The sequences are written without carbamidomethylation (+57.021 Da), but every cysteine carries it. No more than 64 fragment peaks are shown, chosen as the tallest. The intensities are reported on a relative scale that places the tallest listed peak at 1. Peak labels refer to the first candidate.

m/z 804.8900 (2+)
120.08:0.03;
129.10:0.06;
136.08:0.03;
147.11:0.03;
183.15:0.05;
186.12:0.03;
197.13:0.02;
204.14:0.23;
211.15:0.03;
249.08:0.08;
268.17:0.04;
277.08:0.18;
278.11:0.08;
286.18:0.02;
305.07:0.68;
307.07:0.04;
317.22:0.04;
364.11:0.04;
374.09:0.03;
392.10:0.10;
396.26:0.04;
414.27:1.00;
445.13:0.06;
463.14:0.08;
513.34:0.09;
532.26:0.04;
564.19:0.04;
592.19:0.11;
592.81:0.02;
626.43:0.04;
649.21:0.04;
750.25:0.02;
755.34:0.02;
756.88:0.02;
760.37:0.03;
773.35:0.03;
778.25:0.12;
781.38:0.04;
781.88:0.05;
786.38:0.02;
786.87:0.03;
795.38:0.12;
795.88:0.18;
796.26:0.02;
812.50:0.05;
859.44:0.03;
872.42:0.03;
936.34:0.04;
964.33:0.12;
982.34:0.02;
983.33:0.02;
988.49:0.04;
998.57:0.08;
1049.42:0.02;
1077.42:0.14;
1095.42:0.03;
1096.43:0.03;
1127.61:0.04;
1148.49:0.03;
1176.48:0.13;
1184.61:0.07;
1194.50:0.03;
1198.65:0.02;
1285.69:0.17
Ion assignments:
y(1): 147.11
y(2): 204.14
y(3): 317.22
y(4): 414.27
y(5): 513.34
y(6): 626.43
y(7): 812.50
y(9): 998.57
y(10): 1127.61
y(11): 1198.65
y(12): 1285.69
y(1)-18: 129.10
y(2)-18: 186.12
y(4)-18: 396.26
int(PIG): 268.17
imm. Y: 136.08
Proposed sequence: YCSAEGEWLVPIGK
Certainty: 99%
PTMs: only the fixed ones
Precursor error: +0.0 ppm
Matched intensity: 38%
Bonds covered: 11 of 13
Taxon: Homo sapiens
Stretches of unproven order: Y1-C2, G6-E7

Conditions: Species: Homo sapiens. The technique used to fragment the peptides was HCD.